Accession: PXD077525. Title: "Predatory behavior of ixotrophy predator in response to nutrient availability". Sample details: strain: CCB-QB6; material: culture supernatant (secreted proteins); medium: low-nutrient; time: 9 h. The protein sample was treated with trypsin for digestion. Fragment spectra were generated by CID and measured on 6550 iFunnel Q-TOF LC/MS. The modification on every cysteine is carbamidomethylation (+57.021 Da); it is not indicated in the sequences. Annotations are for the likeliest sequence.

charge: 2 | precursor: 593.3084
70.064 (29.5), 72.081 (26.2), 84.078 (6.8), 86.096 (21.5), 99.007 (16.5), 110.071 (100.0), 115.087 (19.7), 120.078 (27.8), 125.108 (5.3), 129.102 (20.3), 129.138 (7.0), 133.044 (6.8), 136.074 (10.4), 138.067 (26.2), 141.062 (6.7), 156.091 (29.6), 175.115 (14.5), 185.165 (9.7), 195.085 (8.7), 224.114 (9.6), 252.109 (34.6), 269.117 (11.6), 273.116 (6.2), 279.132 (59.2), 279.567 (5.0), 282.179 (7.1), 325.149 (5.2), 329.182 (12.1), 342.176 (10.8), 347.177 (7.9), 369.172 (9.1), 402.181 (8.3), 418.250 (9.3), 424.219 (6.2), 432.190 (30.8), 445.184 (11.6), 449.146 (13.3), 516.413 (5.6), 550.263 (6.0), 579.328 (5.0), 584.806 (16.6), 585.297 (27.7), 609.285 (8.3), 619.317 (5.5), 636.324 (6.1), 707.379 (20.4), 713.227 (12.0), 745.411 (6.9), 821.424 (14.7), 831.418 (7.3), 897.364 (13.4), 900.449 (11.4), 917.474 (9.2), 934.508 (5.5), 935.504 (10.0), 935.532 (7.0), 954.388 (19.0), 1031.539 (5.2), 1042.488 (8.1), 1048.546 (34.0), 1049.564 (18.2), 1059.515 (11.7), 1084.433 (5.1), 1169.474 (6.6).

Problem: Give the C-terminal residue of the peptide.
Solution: Arginine, symbol R.

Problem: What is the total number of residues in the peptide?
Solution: It has 10 residues.

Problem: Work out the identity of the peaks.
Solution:
86.10 Imm-L/I
110.07 Imm-H
120.08 Imm-F
175.12 y1+
224.11 a2+
252.11 b2+
273.12 internal NAS
342.18 internal NIN
347.18 b3-H2O+
418.25 y3-NH3+
550.26 b5+
619.32 y5-NH3+
707.38 y6+
821.42 y7+
917.47 y8-NH3+
934.51 y8+
1048.55 y9+

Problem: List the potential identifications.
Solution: HNINASNIFR (high)

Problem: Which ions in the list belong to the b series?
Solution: b2 and b5.